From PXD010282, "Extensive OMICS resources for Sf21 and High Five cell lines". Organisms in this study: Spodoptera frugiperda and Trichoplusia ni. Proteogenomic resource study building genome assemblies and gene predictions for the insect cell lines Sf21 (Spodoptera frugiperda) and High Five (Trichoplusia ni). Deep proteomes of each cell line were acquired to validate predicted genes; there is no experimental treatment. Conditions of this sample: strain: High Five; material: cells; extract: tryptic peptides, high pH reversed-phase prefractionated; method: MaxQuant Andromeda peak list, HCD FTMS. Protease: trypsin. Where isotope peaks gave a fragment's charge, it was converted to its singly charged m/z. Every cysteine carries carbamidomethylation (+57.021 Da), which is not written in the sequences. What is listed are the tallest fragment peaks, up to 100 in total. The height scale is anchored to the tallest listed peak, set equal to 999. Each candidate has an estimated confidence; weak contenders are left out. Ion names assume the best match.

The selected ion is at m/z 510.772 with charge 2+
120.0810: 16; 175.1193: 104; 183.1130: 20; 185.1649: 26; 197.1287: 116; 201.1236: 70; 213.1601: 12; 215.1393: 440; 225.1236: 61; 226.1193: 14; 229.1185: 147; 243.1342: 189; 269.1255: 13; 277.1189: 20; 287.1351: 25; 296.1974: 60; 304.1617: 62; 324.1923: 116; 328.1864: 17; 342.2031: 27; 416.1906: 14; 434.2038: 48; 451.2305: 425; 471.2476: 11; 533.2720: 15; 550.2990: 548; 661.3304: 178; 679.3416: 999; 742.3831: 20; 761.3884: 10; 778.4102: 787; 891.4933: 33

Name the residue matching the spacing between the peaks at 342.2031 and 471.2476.
The interval measures 129.0445 and matches glutamate (E), residue mass 129.0426.

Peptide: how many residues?
8 residues.

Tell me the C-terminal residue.
Arginine [R].

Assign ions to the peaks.
175.1193 (y1), 304.1617 (y2), 451.2305 (y3), 550.2990 (y4), 679.3416 (y5), 778.4102 (y6), 891.4933 (y7), 243.1342 (b2), 342.2031 (b3), 471.2476 (b4), 287.1351 (y2-NH3), 434.2038 (y3-NH3), 533.2720 (y4-NH3), 661.3304 (y5-H2O), 761.3884 (y6-NH3), 225.1236 (b2-H2O), 324.1923 (b3-H2O), 215.1393 (a2), 185.1649 (LV-CO internal), 201.1236 (VE-CO internal), 213.1601 (LV internal), 229.1185 (VE internal), 277.1189 (FE internal), 328.1864 (VEV internal), 120.0810 (immonium F)

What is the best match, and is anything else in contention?
* ELVEVFER (0.99)

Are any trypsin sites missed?
None were missed.

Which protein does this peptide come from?
UDP-glucose 4-epimerase (LOC113503711, A0A7E5WLG4, Trichoplusia ni), residues 281 to 288.

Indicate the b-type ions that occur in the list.
b2, b3 and b4.